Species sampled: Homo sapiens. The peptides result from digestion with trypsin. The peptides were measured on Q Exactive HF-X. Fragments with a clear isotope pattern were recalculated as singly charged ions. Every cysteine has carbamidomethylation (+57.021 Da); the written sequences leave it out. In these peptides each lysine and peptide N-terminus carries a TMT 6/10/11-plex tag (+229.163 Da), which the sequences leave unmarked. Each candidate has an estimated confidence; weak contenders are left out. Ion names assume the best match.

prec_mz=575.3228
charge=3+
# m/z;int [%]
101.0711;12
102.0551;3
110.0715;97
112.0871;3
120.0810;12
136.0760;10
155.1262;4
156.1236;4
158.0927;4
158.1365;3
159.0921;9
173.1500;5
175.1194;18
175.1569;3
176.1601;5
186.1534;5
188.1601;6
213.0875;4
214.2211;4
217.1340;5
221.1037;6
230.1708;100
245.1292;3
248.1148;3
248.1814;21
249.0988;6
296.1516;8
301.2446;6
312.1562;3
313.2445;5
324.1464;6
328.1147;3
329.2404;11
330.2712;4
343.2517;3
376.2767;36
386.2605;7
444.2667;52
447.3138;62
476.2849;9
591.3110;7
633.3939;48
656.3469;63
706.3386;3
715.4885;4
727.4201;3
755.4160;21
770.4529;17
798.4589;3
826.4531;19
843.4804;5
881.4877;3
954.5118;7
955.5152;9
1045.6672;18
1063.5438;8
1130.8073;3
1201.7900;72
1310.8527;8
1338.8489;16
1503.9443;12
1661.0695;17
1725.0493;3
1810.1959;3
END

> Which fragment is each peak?
- y1, 376.2767
- y2, 447.3138
- y3, 633.3939
- y4, 770.4529
- b1, 329.2404
- b2, 444.2667
- b4, 656.3469
- b5, 755.4160
- b6, 826.4531
- b7, 954.5118
- y5-NH3, 881.4877
- a1, 301.2446
- a5, 727.4201
- a6, 798.4589
- internal DP, 213.0875
- internal HW-CO, 296.1516
- internal PDV, 312.1562
- internal HW, 324.1464
- internal DPD, 328.1147
- immonium Q, 101.0711
- immonium H, 110.0715
- immonium W, 159.0921
- intact tag, 230.1708

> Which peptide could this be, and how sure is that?
VDPDVAQHWAK - confident